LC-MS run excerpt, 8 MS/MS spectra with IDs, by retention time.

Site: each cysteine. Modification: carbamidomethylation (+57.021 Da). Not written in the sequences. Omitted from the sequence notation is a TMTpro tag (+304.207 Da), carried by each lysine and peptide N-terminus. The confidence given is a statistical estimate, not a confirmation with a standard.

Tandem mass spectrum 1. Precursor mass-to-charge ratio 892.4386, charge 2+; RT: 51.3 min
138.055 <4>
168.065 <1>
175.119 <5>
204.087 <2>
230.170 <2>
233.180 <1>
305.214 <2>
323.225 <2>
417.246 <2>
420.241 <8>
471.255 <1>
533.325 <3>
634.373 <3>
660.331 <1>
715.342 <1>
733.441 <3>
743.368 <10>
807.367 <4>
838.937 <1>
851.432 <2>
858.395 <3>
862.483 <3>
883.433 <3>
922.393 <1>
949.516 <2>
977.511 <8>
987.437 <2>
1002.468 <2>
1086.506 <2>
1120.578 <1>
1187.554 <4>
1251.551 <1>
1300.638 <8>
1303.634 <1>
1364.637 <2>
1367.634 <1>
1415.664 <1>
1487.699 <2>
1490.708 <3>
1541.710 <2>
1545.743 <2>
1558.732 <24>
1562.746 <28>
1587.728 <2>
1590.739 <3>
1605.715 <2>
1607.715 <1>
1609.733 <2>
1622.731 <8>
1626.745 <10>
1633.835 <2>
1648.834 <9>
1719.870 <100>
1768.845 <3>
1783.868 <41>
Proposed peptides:
  DITVEDM[Oxidation]NELER, probability 0.90
Formula: C67[13C]7H123N17[15N]2O29S
Fragment annotation:
| m/z | ion |
|---|---|
| 175.119 | y1+ |
| 305.214 | tag ion |
| 417.246 | y3+ |
| 420.241 | b1+ |
| 533.325 | b2+ |
| 634.373 | b3+ |
| 660.331 | y5+ |
| 733.441 | b4+ |
| 743.368 | y6-CH4SO+ |
| 807.367 | y6+ |
| 858.395 | y7-CH4SO+ |
| 862.483 | b5+ |
| 883.433 | parent-H2O++ |
| 922.393 | y7+ |
| 949.516 | a6+ |
| 977.511 | b6+ |
| 987.437 | y8-CH4SO+ |
| 1086.506 | y9-CH4SO+ |
| 1187.554 | y10-CH4SO+ |
| 1251.551 | y10+ |
| 1300.638 | y11-CH4SO+ |
| 1303.634 | b9-CH4SO+ |
| 1364.637 | y11+ |
| 1367.634 | b9+ |
| 1783.868 | parent+ |

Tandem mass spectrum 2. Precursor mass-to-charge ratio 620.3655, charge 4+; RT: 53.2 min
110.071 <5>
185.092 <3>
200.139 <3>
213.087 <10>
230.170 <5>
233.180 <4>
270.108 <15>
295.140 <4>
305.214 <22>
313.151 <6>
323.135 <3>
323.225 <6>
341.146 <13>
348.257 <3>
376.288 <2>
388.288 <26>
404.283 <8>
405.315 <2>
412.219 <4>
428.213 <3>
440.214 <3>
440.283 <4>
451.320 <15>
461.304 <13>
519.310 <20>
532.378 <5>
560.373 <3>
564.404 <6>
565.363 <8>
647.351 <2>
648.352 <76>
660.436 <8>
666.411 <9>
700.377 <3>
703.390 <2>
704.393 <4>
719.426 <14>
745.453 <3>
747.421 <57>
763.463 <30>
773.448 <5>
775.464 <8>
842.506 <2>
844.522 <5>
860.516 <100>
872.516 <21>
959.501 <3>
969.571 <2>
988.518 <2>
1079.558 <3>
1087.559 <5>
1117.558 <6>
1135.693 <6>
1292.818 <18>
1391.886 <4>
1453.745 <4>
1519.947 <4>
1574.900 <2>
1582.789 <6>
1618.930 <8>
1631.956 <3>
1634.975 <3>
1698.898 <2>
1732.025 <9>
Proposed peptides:
  VDEVPDGAVKPPTNK, probability 0.99
Formula: C92[13C]21H187N21[15N]6O33 | Organism: Rattus norvegicus
Fragment annotation:
| m/z | ion |
|---|---|
| 185.092 | internal PD-CO |
| 213.087 | internal PD |
| 270.108 | internal PDG |
| 295.140 | internal PTN-H2O |
| 305.214 | tag ion |
| 313.151 | internal PTN |
| 341.146 | internal PDGA |
| 376.288 | a1+ |
| 404.283 | b1+ |
| 440.214 | internal PDGAV |
| 451.320 | y1+ |
| 519.310 | b2+ |
| 532.378 | internal VK |
| 565.363 | y2+ |
| 648.352 | b3+ |
| 660.436 | internal GAVK |
| 666.411 | y3+ |
| 719.426 | a4+ |
| 745.453 | y4-H2O+ |
| 747.421 | b4+ |
| 763.463 | y4+ |
| 842.506 | y5-H2O+ |
| 860.516 | y5+ |
| 872.516 | internal PDGAVK |
| 959.501 | b6+ |
| 1087.559 | b8+ |
| 1292.818 | y6+ |
| 1391.886 | y7+ |
| 1519.947 | y9+ |
| 1618.930 | b10+ |
| 1634.975 | y10+ |
| 1732.025 | y11+ |

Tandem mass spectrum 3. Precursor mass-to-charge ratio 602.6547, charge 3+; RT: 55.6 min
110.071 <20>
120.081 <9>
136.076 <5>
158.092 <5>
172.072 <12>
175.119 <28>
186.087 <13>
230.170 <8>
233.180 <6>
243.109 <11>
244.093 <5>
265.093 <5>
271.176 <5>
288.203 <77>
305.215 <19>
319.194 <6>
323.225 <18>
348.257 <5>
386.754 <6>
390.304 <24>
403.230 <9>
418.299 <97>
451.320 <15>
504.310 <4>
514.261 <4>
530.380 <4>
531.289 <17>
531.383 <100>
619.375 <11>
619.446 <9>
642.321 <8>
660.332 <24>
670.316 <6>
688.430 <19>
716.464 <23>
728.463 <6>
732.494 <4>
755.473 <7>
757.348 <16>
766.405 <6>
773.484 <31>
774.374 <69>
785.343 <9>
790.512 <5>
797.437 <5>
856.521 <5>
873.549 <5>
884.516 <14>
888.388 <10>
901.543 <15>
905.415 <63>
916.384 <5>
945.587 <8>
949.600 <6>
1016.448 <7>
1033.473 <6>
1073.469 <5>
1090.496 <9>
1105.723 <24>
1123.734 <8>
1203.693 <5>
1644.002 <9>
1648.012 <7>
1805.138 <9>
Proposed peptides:
  ILANGQMNEQDIR, probability 0.99
Formula: C69[13C]7H129N21[15N]2O25S | Organism: Rattus norvegicus
Fragment annotation:
| m/z | ion |
|---|---|
| 158.092 | y1-NH3+ |
| 172.072 | internal NG |
| 175.119 | y1+ |
| 186.087 | internal AN |
| 243.109 | internal ANG |
| 244.093 | internal NE |
| 271.176 | y2-NH3+ |
| 288.203 | y2+ |
| 305.215 | tag ion |
| 390.304 | a1+ |
| 403.230 | y3+ |
| 418.299 | b1+ |
| 514.261 | y4-NH3+ |
| 531.289 | y4+ |
| 531.383 | b2+ |
| 642.321 | y5-H2O+ |
| 660.332 | y5+ |
| 716.464 | b4+ |
| 755.473 | b5-H2O+ |
| 757.348 | y6-NH3+ |
| 773.484 | b5+ |
| 774.374 | y6+ |
| 873.549 | a6+ |
| 884.516 | b6-NH3+ |
| 888.388 | y7-NH3+ |
| 901.543 | b6+ |
| 905.415 | y7+ |
| 1016.448 | y8-NH3+ |
| 1033.473 | y8+ |
| 1073.469 | y9-NH3+ |
| 1090.496 | y9+ |

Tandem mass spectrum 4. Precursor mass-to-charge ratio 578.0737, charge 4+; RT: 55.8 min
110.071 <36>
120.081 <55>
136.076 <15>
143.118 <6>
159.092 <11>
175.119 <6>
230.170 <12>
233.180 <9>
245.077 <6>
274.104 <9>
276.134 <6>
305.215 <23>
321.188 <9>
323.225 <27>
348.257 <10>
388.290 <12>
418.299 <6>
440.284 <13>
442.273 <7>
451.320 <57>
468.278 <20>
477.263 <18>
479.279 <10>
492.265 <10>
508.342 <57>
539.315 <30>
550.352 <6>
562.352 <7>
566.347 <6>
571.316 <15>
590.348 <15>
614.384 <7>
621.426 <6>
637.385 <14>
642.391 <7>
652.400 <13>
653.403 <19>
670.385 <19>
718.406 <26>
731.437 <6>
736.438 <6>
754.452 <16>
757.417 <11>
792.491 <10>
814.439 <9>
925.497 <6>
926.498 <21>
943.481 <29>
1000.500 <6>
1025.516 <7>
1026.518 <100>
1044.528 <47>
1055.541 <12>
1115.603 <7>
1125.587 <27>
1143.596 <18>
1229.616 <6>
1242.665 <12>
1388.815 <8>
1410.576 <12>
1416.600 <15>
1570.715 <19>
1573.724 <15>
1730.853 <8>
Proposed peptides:
  HEVSGETVVFQGGGLGK, probability 0.99
Formula: C90[13C]14H167N23[15N]4O31
Fragment annotation:
| m/z | ion |
|---|---|
| 110.071 | immonium H |
| 120.081 | immonium F |
| 274.104 | internal SGE |
| 276.134 | internal FQ |
| 305.215 | tag ion |
| 442.273 | b1+ |
| 451.320 | y1+ |
| 508.342 | y2+ |
| 571.316 | b2+ |
| 621.426 | y3+ |
| 642.391 | a3+ |
| 670.385 | b3+ |
| 757.417 | b4+ |
| 792.491 | y6+ |
| 814.439 | b5+ |
| 925.497 | y16-H2O++ |
| 943.481 | b6+ |
| 1026.518 | b7-H2O+ |
| 1044.528 | b7+ |
| 1115.603 | a8+ |
| 1125.587 | b8-H2O+ |
| 1143.596 | b8+ |
| 1242.665 | b9+ |

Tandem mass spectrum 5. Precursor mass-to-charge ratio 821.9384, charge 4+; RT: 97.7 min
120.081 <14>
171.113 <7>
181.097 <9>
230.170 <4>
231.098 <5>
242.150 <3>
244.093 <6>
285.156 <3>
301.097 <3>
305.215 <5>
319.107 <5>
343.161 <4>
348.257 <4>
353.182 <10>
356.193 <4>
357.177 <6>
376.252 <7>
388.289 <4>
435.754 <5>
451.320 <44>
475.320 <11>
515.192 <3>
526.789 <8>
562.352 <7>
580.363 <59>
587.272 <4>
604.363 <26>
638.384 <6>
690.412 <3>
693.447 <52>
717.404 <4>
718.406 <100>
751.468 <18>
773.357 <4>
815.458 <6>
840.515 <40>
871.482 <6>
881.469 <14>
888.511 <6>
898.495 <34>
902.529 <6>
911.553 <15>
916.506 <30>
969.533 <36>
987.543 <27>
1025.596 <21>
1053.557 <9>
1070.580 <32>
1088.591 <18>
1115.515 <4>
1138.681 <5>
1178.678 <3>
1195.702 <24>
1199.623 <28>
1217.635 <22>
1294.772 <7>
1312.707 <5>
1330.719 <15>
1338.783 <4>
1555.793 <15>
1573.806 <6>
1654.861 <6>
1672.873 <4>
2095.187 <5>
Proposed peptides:
  AVENPTATEIQDVCSAVGLNAFLEK, probability 0.99
Formula: C131[13C]14H236N32[15N]4O47S | Organism: Rattus norvegicus
Fragment annotation:
| m/z | ion |
|---|---|
| 120.081 | immonium F |
| 171.113 | internal AV |
| 231.098 | internal TE |
| 242.150 | internal IQ |
| 244.093 | internal EN |
| 285.156 | internal GLN |
| 301.097 | internal CSA-H2O |
| 305.215 | tag ion |
| 319.107 | internal CSA |
| 343.161 | internal VEN |
| 348.257 | a1+ |
| 356.193 | internal GLNA |
| 357.177 | internal IQD |
| 376.252 | b1+ |
| 451.320 | y1+ |
| 475.320 | b2+ |
| 562.352 | y2-H2O+ |
| 580.363 | y2+ |
| 604.363 | b3+ |
| 690.412 | a4+ |
| 693.447 | y3+ |
| 718.406 | b4+ |
| 815.458 | b5+ |
| 840.515 | y4+ |
| 888.511 | a6+ |
| 898.495 | b6-H2O+ |
| 911.553 | y5+ |
| 916.506 | b6+ |
| 969.533 | b7-H2O+ |
| 987.543 | b7+ |
| 1025.596 | y6+ |
| 1070.580 | b8-H2O+ |
| 1088.591 | b8+ |
| 1138.681 | y7+ |
| 1178.678 | y8-NH3+ |
| 1195.702 | y8+ |
| 1199.623 | b9-H2O+ |
| 1217.635 | b9+ |
| 1294.772 | y9+ |
| 1312.707 | b10-H2O+ |
| 1330.719 | b10+ |
| 1555.793 | b12-H2O+ |
| 1573.806 | b12+ |
| 1654.861 | b13-H2O+ |
| 1672.873 | b13+ |

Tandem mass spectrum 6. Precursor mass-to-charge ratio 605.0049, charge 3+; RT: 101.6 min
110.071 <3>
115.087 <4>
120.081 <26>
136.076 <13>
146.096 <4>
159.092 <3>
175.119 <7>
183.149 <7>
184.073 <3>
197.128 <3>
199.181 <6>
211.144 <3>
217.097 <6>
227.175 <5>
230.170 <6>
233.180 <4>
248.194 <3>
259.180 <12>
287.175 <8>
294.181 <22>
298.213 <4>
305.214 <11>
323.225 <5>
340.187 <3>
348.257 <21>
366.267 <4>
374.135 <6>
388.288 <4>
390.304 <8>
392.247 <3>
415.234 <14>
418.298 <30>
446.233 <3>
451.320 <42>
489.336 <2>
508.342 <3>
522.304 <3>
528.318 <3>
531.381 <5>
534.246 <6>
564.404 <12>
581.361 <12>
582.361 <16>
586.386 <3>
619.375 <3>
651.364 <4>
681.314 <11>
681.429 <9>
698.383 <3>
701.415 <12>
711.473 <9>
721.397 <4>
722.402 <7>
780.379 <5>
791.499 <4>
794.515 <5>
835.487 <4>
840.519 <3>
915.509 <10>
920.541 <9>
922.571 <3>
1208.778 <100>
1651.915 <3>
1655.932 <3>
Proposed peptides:
  LYPLEIVFGMNGR, probability 0.99
Formula: C78[13C]7H134N18[15N]2O21S
Fragment annotation:
| m/z | ion |
|---|---|
| 120.081 | immonium F |
| 136.076 | immonium Y |
| 175.119 | y1+ |
| 305.214 | tag ion |
| 340.187 | internal PLE |
| 390.304 | a1+ |
| 418.298 | b1+ |
| 534.246 | y5+ |
| 581.361 | b2+ |
| 681.314 | y6+ |
| 780.379 | y7+ |
| 791.499 | b4+ |
| 920.541 | b5+ |

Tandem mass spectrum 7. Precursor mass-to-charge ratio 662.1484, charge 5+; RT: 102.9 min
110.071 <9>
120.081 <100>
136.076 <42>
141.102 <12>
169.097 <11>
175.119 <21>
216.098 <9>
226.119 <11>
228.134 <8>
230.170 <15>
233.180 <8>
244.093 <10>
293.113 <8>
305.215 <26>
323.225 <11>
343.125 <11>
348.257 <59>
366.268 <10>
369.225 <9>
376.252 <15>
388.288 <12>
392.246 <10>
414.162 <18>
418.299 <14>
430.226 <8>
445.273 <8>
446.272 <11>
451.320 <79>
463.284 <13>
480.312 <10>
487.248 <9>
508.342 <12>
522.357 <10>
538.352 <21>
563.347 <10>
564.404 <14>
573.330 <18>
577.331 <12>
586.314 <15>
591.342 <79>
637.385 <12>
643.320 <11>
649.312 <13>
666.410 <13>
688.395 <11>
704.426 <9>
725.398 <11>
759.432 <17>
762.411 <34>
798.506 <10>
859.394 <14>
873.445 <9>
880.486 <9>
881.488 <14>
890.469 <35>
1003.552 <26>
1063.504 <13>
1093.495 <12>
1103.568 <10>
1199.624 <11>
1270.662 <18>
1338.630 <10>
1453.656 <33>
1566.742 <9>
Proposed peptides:
  ASQPAADGTPAGLGATVYEEILQTSQSIAR, probability 0.90
Formula: C136[13C]7H233N37[15N]2O50 | Organism: Rattus norvegicus
Fragment annotation:
| m/z | ion |
|---|---|
| 136.076 | immonium Y |
| 175.119 | y1+ |
| 226.119 | internal PAG |
| 228.134 | internal GLG |
| 244.093 | internal ADG |
| 305.215 | tag ion |
| 348.257 | a1+ |
| 376.252 | b1+ |
| 430.226 | internal LQTS |
| 445.273 | b2-H2O+ |
| 446.272 | y4+ |
| 463.284 | b2+ |
| 563.347 | a3+ |
| 573.330 | b3-H2O+ |
| 591.342 | b3+ |
| 688.395 | b4+ |
| 759.432 | b5+ |
| 762.411 | y7+ |
| 873.445 | y8-NH3+ |
| 890.469 | y8+ |
| 1003.552 | y9+ |
| 1103.568 | b9+ |

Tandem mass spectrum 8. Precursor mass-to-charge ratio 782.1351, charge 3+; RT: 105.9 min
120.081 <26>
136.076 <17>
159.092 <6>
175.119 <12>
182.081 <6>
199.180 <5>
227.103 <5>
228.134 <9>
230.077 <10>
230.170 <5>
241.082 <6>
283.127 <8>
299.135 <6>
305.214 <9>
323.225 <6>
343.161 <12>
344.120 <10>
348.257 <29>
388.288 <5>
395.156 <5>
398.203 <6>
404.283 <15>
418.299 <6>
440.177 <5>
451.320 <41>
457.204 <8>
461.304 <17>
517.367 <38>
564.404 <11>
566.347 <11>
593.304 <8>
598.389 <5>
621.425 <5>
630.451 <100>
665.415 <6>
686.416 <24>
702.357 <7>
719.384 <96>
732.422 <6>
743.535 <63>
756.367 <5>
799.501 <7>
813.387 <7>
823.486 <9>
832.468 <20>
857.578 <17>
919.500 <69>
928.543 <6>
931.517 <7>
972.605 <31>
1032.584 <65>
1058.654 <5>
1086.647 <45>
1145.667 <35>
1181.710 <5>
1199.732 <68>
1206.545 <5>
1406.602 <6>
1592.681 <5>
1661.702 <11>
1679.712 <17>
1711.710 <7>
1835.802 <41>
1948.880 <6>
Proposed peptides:
  VLILNDNLLLSLPSNVFR, probability 0.99
Formula: C102[13C]7H183N25[15N]2O29 | Organism: Rattus norvegicus
Fragment annotation:
| m/z | ion |
|---|---|
| 120.081 | immonium F |
| 175.119 | y1+ |
| 228.134 | internal LN |
| 230.077 | internal ND |
| 299.135 | internal PSN |
| 305.214 | tag ion |
| 343.161 | internal LND |
| 344.120 | internal NDN |
| 398.203 | internal PSNV |
| 404.283 | b1+ |
| 457.204 | internal LNDN |
| 517.367 | b2+ |
| 630.451 | b3+ |
| 702.357 | y6-NH3+ |
| 719.384 | y6+ |
| 743.535 | b4+ |
| 832.468 | y7+ |
| 857.578 | b5+ |
| 919.500 | y8+ |
| 972.605 | b6+ |
| 1032.584 | y9+ |
| 1058.654 | a7+ |
| 1086.647 | b7+ |
| 1145.667 | y10+ |
| 1181.710 | b8-H2O+ |
| 1199.732 | b8+ |

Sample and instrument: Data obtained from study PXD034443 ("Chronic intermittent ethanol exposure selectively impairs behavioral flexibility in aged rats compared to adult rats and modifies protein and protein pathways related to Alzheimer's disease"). Source species: Rattus norvegicus. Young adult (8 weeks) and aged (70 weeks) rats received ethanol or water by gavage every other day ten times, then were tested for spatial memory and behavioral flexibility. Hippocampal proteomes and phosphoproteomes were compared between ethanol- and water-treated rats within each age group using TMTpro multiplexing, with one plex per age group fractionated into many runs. The enzyme used for digestion was trypsin. Acquisition instrument: Q Exactive HF.